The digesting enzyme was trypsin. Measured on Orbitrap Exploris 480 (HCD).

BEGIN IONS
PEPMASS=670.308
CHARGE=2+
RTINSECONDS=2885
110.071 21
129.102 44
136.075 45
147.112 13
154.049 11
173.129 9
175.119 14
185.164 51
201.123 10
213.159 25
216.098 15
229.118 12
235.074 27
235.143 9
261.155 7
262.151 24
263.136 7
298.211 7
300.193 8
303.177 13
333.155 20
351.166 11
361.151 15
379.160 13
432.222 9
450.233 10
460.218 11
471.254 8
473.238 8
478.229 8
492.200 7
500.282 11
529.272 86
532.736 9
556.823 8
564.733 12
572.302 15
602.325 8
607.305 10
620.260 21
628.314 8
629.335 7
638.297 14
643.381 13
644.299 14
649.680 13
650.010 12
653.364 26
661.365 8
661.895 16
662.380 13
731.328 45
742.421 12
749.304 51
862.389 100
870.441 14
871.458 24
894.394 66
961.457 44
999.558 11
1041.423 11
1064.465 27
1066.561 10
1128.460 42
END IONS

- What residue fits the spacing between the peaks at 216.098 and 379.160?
  The gap is 163.062, which matches tyrosine (Y), residue mass 163.063.

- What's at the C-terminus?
  It is arginine (R).

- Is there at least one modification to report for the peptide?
  Nope.

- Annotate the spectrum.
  {"y1 +R": 175.119, "y2 +S": 262.151, "y4 +DD": 492.200, "y5 +Q": 620.260, "y6 +E": 749.304, "y7 +L": 862.389, "y8 +V": 961.457, "b3 +GGT": 216.098, "b4 +Y": 379.160, "b5 +V": 478.229, "b4-H2O": 361.151, "b5-H2O": 460.218, "a4": 351.166, "a5": 450.233, "imm Y": 136.075}

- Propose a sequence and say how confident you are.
  GGTYVLEQDDSR
Match confidence: 99%
Could also be: nothing close
Probable second peptide in the scan: VLSM(ox)YSDPEQR, 2+, precursor 670.81. Ions: b2 213.159, b3 300.193, y2 303.177, y3 432.222, y4 529.272, y5 644.299, y6 731.328, y7 894.394, y8 1041.423, y9 1128.460